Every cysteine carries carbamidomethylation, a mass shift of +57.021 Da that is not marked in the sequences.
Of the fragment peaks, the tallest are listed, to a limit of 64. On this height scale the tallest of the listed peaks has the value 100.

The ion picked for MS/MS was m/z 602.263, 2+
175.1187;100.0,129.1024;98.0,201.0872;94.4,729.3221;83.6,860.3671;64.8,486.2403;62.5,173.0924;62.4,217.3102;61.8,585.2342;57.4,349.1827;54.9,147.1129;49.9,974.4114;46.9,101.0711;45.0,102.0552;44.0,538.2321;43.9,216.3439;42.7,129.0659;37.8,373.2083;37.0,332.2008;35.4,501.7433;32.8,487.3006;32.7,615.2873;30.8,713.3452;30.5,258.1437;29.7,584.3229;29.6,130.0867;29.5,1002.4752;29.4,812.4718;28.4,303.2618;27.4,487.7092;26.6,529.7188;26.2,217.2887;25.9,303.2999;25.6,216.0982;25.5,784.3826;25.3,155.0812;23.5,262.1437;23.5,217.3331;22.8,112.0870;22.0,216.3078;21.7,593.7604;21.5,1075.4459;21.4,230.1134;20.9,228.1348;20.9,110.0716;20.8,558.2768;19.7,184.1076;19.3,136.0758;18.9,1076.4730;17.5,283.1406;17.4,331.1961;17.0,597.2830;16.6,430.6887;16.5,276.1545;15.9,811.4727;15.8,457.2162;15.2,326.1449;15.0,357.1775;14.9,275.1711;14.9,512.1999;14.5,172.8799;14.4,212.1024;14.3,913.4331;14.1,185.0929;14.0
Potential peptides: {"GATNMNEHSSR": "99%"}
Modified residues: none; Monoisotopic mass: 1202.5098 Da; Explained intensity: 37%; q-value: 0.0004; Precursor neutral mass: 1202.511 Da; Order not fixed by the main ion series: G1-A2
Peak labels:
101.0711  a2
102.0552  imm(E)
110.0716  imm(H)
112.0870  imm(R-17)
129.0659  b2
175.1187  y1
212.1024  b3-18
230.1134  b3
326.1449  b4-18
349.1827  y3
430.6887  y7^2
486.2403  y4
487.7092  y8^2
529.7188  y9-17^2
538.2321  y9^2
615.2873  y5
729.3221  y6
860.3671  y7
974.4114  y8

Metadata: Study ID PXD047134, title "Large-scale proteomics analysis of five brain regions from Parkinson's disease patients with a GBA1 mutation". Sample source (organism): Homo sapiens. The sample: material: brain tissue; clinical group: idiopathic Parkinson's disease. enzyme=trypsin. Data were collected with HCD fragmentation on Q Exactive HF.